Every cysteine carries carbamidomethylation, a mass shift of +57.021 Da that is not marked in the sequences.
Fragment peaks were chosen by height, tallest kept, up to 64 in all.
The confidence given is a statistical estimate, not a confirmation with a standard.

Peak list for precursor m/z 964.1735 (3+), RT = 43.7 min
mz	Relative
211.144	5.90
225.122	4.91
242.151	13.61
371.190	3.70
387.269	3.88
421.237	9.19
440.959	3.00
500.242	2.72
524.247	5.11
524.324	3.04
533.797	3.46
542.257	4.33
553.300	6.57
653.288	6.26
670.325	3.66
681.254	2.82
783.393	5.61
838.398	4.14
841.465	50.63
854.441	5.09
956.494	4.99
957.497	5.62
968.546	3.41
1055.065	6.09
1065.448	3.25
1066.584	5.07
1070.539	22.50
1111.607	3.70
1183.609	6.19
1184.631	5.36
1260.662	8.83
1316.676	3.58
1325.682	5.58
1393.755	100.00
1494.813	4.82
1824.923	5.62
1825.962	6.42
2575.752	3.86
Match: LQEGQNIALVSDAGTPLINDPGYHLVR
Estimated confidence: confident
Chemical formula: C127H204N36O41 | Theoretical neutral mass: 2889.4985 Da | Error: +0.1 ppm | Matched intensity: 82% | Bond coverage: 14 of 26
Assignments: 387.269 y3 | 524.324 y4 | 841.465 y7 | 421.237 y7^2 | 956.494 y8 | 1070.539 y9 | 1183.609 y10 | 1393.755 y12 | 1494.813 y13 | 1824.923 y17 | 1260.662 y24^2 | 242.151 b2 | 371.190 b3 | 670.325 b6 | 783.393 b7 | 854.441 b8 | 1066.584 b10 | 1316.676 y25-NH3^2 | 225.122 b2-NH3 | 653.288 b6-NH3 | 211.144 internal PL | 553.300 internal PLIND | 957.497 y8+i

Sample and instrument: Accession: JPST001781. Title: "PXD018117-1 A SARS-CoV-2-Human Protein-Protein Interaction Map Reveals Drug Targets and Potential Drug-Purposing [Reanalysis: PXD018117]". Digested with trypsin. The data come from Q Exactive Plus.